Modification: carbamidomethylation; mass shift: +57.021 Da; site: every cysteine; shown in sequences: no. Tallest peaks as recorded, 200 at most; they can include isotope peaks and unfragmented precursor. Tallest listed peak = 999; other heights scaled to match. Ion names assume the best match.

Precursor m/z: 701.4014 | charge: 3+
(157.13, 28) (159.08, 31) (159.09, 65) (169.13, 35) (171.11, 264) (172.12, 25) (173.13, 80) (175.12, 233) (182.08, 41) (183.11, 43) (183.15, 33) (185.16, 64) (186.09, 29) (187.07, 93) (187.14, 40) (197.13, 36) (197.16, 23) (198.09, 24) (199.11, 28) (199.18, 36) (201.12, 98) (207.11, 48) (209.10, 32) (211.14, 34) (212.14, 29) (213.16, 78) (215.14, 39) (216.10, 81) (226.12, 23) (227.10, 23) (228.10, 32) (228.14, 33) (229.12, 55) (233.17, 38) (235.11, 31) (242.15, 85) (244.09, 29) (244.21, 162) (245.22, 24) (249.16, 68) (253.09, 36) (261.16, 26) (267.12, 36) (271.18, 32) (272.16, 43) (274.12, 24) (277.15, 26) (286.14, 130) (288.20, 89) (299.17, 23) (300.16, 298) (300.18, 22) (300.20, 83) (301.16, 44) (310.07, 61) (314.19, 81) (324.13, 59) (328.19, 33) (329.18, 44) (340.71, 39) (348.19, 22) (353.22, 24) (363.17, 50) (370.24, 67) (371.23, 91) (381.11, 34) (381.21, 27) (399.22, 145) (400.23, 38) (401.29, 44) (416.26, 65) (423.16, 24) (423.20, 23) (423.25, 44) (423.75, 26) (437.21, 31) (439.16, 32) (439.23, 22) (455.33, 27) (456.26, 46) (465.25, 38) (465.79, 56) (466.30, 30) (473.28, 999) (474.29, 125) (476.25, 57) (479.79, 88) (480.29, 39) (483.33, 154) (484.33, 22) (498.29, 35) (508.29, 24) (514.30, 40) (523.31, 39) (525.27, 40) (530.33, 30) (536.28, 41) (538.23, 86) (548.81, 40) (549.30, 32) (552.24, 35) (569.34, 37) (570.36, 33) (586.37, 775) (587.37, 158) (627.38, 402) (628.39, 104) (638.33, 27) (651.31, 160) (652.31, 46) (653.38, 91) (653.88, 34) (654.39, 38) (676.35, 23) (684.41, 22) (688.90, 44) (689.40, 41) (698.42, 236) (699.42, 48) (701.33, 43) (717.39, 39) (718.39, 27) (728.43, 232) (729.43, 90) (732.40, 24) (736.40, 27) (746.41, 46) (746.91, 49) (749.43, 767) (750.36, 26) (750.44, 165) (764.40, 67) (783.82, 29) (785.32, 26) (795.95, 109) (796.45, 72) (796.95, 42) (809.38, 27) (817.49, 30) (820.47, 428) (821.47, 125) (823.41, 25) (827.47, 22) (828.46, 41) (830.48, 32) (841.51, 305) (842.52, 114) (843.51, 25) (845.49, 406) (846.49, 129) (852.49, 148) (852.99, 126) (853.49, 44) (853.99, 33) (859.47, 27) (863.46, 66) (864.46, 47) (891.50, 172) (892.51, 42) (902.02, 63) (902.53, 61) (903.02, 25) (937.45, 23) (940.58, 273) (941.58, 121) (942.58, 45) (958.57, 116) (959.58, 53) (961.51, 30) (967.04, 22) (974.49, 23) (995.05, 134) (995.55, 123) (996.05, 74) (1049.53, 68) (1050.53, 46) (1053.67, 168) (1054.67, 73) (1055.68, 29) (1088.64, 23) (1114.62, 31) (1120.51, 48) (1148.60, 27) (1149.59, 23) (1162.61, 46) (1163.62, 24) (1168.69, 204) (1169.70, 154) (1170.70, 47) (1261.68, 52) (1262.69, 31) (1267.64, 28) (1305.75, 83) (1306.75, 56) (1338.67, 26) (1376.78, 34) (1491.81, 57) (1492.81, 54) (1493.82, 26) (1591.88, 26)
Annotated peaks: y1 at 175.12, y2 at 288.20, y3 at 401.29, y4 at 530.33, y5 at 627.38, y5^2 at 314.19, y6 at 728.43, y7 at 841.51, y8 at 940.58, y9 at 1053.67, y10 at 1168.69, y11 at 1305.75, y11^2 at 653.38, y12 at 1376.78, y12^2 at 688.90, y13 at 1491.81, y13^2 at 746.41, y14^2 at 795.95, y15^2 at 852.49, y16^2 at 902.02, y18^2 at 995.05, b2 at 171.11, b3 at 300.16, b4 at 399.22, b10 at 1049.53, b10^2 at 525.27, b11 at 1162.61, b12 at 1261.68, y2-NH3 at 271.18, b4-H2O at 381.21, a3 at 272.16, a4 at 371.23, internal GEV at 286.14, internal DAH at 324.13, internal IVD at 328.19, internal VDAH at 423.20, internal AHDI at 437.21, internal DAHD at 439.16, internal HDIV at 465.25, b2+i at 172.12, b3+i at 301.16, b4+i at 400.23, y5+i at 628.39, y11^2+i at 653.88, y11^2+2i at 654.39, y12^2+i at 689.40, y6+i at 729.43, y13^2+i at 746.91, y14^2+i at 796.45, y14^2+2i at 796.95, y7+i at 842.52, y15^2+i at 852.99, y15^2+2i at 853.49, y15^2+3i at 853.99, y16^2+i at 902.53, y16^2+2i at 903.02, y8+i at 941.58, y8+2i at 942.58, y18^2+i at 995.55, y18^2+2i at 996.05, b10+i at 1050.53, y9+i at 1054.67, y9+2i at 1055.68, b11+i at 1163.62, y10+i at 1169.70, y10+2i at 1170.70, b12+i at 1262.69, y11+i at 1306.75, y13+i at 1492.81, y13+2i at 1493.82
Hits:
1) LGEVIVDAHDIVLTPELIR [very high, 99%]
Modifications: none | Molecular formula: C95H160N24O29 | Theoretical neutral mass: 2101.1783 Da | Mass error: +1.9 ppm | Intensity explained: 39% | Bonds covered: 18 of 18 | Protein match: Chorein N-terminal domain-containing protein (EHI_087840, C4LXW4) | Order taken from the database: none

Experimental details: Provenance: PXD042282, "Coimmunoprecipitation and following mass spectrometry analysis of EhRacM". Origin (species): Entamoeba histolytica HM-1:IMSS. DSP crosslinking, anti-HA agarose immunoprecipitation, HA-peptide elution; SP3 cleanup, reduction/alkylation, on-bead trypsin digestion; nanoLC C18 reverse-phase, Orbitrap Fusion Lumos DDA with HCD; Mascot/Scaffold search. The sample: strain: HM-1:IMSS; material: trophozoites; genotype: empty vector (pEhEx-HA mock); treatment: DSP crosslinking; medium: BIS medium; extract: anti-HA co-immunoprecipitation eluate. The peptides result from digestion with trypsin. The instrument used was Orbitrap Fusion Lumos.